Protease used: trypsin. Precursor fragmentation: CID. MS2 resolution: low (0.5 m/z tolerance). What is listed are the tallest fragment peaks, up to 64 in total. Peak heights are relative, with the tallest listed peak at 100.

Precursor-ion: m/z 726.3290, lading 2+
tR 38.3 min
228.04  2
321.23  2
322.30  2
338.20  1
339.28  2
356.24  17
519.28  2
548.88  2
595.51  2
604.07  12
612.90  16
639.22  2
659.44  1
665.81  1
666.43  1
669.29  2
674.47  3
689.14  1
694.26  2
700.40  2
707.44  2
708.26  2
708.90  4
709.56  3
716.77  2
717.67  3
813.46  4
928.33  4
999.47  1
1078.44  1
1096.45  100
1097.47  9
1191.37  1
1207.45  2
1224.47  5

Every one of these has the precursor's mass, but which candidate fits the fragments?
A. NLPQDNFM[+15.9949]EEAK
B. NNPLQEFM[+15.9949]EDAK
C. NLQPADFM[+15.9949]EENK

Answer: C
b and y ions that find a matching peak: 5 for A, 1 for B and 14 for C.

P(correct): 99%
Fragment annotation: 228.04 b2, 339.28 b3-NH3, 356.24 b3, 604.07 y10-H2O++, 612.90 y10++, 813.46 y6, 928.33 y7, 1096.45 y9, 1097.47 y9 M+1, 1207.45 y10-NH3, 1224.47 y10